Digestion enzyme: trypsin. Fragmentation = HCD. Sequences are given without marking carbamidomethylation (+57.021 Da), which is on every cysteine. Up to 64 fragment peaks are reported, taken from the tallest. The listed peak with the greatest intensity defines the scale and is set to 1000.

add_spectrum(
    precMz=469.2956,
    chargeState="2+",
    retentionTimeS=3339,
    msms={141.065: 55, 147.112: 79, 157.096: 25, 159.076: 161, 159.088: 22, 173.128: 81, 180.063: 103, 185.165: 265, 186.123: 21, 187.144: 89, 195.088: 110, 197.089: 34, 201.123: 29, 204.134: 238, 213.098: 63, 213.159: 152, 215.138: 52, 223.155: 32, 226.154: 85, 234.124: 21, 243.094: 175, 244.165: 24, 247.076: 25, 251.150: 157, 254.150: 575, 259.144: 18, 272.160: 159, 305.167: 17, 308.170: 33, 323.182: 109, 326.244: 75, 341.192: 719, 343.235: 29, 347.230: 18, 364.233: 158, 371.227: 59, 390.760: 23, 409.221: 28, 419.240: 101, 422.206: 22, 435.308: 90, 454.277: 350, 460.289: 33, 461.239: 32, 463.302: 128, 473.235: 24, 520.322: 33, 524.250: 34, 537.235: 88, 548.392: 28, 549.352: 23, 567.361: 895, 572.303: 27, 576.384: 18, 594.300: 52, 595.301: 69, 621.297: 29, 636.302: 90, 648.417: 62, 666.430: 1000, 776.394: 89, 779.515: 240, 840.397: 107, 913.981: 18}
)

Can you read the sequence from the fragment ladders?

The precursor is at m/z 469.2956, its charge is 2+, and its neutral mass is 936.577 Da.

Starting from water plus a proton (19.018), the y series reads from the C-terminus:
y1 147.112: +128.094 = K
y2 204.134: +57.022 = G
y3 341.192: +137.058 = H
y4 454.277: +113.085 = L/I
y5 567.361: +113.084 = L/I
y6 666.430: +99.069 = V
y7 779.515: +113.085 = L/I
Gap from the last y ion to MH+: 158.07 = a gap (could be A + S, or G + T, in either order)

b series, reading in from the N-terminus, initial value a proton (1.007):
b2 159.076: +158.069 = a gap (could be A + S, or G + T, in either order)
b3 272.160: +113.084 = L/I
b4 371.227: +99.067 = V

Sequence with mass gaps: [158.069 Da]LVLLHGK. L is written for L/I.

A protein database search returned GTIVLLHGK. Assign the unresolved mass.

158.069: GT, 158.069 by calculation
Total: 936.576 Da calculated, 936.577 Da from the precursor.

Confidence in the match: 99%
What each peak is: y6 (666.430); y5 (567.361); y3 (341.192); b3-H2O (254.150); y4 (454.277); internal IV-CO (185.165); y7 (779.515); y2 (204.134); b2 (159.076); b3 (272.160); internal LLH (364.233); internal LH (251.150); internal IV (213.159); internal VLLH (463.302); internal HG (195.088); y3-H2O (323.182); internal TI-CO (187.144); y1 (147.112); internal IVL (326.244); b4 (371.227); b2-H2O (141.065); internal TI (215.138); precursor-H2O^2 (460.289); internal LHG (308.170); internal LH-CO (223.155); a4 (343.235); a3 (244.165); y2-H2O (186.123)